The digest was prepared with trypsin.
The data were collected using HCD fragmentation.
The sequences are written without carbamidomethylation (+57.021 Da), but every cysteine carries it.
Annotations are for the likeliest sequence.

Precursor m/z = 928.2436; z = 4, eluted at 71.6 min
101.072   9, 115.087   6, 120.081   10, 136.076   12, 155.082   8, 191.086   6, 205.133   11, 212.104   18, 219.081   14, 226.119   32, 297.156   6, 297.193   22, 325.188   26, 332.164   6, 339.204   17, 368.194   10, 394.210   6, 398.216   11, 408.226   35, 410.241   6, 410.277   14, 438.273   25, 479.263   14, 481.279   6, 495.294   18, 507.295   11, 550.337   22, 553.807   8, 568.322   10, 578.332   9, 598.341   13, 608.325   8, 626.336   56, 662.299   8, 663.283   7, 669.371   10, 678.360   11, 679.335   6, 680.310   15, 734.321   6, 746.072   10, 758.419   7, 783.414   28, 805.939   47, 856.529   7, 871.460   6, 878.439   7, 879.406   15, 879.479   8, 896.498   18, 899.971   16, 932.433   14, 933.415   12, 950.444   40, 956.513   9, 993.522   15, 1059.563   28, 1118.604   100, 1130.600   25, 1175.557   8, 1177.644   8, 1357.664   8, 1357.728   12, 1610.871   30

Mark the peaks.
- 398.22: y4
- 568.32: y6
- 669.37: y7
- 783.41: y8
- 896.50: y9
- 1059.56: y10
- 1130.60: y11
- 1357.73: y13
- 1610.87: y16
- 805.94: y16²⁺
- 871.46: y17²⁺
- 899.97: y18²⁺
- 956.51: y19²⁺
- 1118.60: y23²⁺
- 746.07: y23³⁺
- 219.08: b2
- 332.16: b3
- 680.31: b6
- 879.41: b8
- 950.44: b9
- 1175.56: b11
- 879.48: y9-NH3
- 662.30: b6-H2O
- 663.28: b6-NH3
- 734.32: b7-NH3
- 932.43: b9-H2O
- 933.42: b9-NH3
- 1357.66: b13-H2O
- 191.09: a2
- 155.08: int PG
- 212.10: int PGG
- 226.12: int PQ
- 297.16: int QAP
- 325.19: int PGGL
- 339.20: int PQL
- 368.19: int AQAP
- 410.24: int APQL
- 438.27: int PGGLL
- 481.28: int PGVNI
- 495.29: int PGGLLG
- 101.07: imm. Q
- 120.08: imm. F
- 136.08: imm. Y

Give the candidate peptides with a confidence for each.
SMLSNFAQAPQLSVPGGLLGMPGVNIAYLNTGIGGHK
Conf.: 0.99
Not ruled out: -